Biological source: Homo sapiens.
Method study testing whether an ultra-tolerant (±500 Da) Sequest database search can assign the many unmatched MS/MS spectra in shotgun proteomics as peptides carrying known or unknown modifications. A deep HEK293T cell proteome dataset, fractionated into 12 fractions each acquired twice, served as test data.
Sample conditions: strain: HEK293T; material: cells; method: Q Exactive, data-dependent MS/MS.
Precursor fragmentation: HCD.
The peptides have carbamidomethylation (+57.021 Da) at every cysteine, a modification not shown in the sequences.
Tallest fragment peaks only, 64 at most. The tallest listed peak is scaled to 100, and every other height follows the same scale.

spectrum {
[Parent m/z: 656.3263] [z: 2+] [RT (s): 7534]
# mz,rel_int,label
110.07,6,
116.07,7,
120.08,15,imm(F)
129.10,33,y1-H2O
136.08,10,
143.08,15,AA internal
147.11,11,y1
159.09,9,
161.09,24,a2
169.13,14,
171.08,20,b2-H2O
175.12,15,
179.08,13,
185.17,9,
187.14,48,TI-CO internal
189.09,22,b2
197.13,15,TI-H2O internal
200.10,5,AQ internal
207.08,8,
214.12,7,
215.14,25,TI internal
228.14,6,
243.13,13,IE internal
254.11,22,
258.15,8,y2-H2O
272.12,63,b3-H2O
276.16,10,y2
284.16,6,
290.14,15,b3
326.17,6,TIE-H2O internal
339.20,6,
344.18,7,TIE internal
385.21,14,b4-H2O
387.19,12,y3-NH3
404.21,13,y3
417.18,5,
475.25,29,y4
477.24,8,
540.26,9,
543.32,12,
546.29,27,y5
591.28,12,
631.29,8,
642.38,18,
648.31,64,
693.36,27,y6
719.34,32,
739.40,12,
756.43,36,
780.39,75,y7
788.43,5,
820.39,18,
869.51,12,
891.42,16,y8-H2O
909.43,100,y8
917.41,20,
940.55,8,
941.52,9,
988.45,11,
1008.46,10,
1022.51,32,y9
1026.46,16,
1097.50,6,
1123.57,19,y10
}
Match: TSTIESFAAQEK
Reliability: near certain, 99%
Formula: C56H90N14O22; Monoisotopic mass: 1310.6354 Da; Bonds covered: 10 of 11; Protein match: Luc7-like protein 3 (LUC7L3, O95232); Residues: 176-187; Species: Homo sapiens; Precursor neutral mass: 1310.638 Da; Order not fixed by the main ion series: T1-S2